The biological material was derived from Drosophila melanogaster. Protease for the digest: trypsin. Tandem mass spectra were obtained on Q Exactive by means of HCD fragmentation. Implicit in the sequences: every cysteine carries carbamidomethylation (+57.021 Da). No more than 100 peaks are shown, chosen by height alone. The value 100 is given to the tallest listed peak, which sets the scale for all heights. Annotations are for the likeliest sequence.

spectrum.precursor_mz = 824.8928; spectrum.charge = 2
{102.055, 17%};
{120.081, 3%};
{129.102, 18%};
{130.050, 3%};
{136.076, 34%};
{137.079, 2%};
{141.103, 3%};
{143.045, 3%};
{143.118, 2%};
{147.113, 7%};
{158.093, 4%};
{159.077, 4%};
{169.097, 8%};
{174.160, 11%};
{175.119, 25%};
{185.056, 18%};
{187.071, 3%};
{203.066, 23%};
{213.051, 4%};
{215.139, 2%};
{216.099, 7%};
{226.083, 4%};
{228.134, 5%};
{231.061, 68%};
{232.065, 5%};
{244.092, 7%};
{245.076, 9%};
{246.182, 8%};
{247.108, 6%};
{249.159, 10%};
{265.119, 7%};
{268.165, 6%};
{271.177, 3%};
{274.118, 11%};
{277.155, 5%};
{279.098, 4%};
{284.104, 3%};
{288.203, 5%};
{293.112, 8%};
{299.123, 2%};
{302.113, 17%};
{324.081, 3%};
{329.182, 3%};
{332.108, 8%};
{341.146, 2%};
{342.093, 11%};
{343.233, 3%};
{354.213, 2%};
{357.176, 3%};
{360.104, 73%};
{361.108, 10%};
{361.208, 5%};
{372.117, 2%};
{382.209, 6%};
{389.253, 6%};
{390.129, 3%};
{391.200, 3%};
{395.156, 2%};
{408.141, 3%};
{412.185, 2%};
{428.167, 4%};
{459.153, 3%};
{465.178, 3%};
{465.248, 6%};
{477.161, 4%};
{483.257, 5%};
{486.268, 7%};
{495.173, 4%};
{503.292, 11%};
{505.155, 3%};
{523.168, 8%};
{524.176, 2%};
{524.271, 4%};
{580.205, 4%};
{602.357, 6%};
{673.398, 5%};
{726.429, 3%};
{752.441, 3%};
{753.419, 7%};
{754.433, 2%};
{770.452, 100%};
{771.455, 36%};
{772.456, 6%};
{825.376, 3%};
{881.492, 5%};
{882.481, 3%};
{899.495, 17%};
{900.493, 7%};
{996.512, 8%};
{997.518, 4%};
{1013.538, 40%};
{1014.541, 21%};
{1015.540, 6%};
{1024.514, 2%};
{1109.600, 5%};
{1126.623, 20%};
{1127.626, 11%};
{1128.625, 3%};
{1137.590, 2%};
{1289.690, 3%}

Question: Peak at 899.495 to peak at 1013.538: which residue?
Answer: For a gap of 114.043, the match is asparagine (N), with residue mass 114.043.

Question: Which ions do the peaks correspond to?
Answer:
m/z 175.119: y1
m/z 288.203: y2
m/z 389.253: y3
m/z 503.292: y4
m/z 602.357: y5
m/z 673.398: y6
m/z 770.452: y7
m/z 899.495: y8
m/z 1013.538: y9
m/z 1126.623: y10
m/z 1289.690: y11
m/z 231.061: b2
m/z 360.104: b3
m/z 523.168: b4
m/z 158.093: y1-NH3
m/z 271.177: y2-NH3
m/z 486.268: y4-NH3
m/z 752.441: y7-H2O
m/z 753.419: y7-NH3
m/z 881.492: y8-H2O
m/z 996.512: y9-NH3
m/z 1109.600: y10-NH3
m/z 213.051: b2-H2O
m/z 342.093: b3-H2O
m/z 505.155: b4-H2O
m/z 203.066: a2
m/z 332.108: a3
m/z 495.173: a4
m/z 141.103: internal PA-CO
m/z 169.097: internal PA
m/z 215.139: internal TI
m/z 216.099: internal NT
m/z 226.083: internal NE-H2O
m/z 228.134: internal LN
m/z 244.092: internal NE
m/z 245.076: internal DE
m/z 249.159: internal YL-CO
m/z 265.119: internal EY-CO
m/z 268.165: internal PAV
m/z 277.155: internal YL
m/z 293.112: internal EY
m/z 329.182: internal NTI
m/z 341.146: internal NEP
m/z 357.176: internal LNE
m/z 382.209: internal PAVN
m/z 390.129: internal DEY-H2O
m/z 391.200: internal YLN
m/z 408.141: internal DEY
m/z 412.185: internal NEPA
m/z 483.257: internal PAVNT
m/z 102.055: immonium E
m/z 136.076: immonium Y
m/z 137.079: immonium Y M+1
m/z 232.065: b2 M+1
m/z 361.108: b3 M+1
m/z 524.176: b4 M+1
m/z 771.455: y7 M+1
m/z 772.456: y7 M+2
m/z 900.493: y8 M+1
m/z 997.518: y9-NH3 M+1
m/z 1014.541: y9 M+1
m/z 1015.540: y9 M+2
m/z 1127.626: y10 M+1
m/z 1128.625: y10 M+2

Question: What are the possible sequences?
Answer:
1. DDEYLNEPAVNTIR: confident, 99%

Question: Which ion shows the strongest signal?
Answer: That peak, m/z 770.452, is y7: the last 7 residues (PAVNTIR), charge 1+.